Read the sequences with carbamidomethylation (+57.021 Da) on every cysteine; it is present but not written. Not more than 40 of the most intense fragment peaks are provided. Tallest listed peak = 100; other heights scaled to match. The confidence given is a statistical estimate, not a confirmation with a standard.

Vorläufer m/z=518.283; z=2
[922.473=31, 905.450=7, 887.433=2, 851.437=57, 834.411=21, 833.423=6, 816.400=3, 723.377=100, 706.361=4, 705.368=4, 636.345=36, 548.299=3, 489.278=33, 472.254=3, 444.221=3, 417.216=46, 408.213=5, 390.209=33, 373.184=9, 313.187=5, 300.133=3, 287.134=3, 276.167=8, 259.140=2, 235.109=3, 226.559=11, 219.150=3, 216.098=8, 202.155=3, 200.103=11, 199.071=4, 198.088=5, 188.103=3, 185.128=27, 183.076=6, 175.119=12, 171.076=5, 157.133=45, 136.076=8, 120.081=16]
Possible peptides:
  LAQSFVNTR, firm
Elemental formula: C45H74N14O14
Intensity explained: 90%
Precursor neutral mass: 1034.551 Da
Fragment assignments:
120.081  Imm-F
157.133  a2
175.119  y1
185.128  b2
188.103  internal QS-28
198.088  internal QS-18
200.103  internal AQ
216.098  internal QS
235.109  internal SF
259.140  y2-17
276.167  y2
287.134  internal AQS
313.187  b3
373.184  y3-17
390.209  y3
417.216  y7-18^2
472.254  y4-17
489.278  y4
636.345  y5
705.368  y6-18
723.377  y6
833.423  y7-18
834.411  y7-17
851.437  y7
905.450  y8-17
922.473  y8

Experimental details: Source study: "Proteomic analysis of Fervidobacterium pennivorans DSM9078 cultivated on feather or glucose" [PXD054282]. Material from Fervidobacterium pennivorans DSM 9078 was analysed. Recorded for this sample: strain: DSM 9078; genome: CP003260. The protein sample was treated with trypsin for digestion. The experiment used Orbitrap Exploris 480 as its mass spectrometer.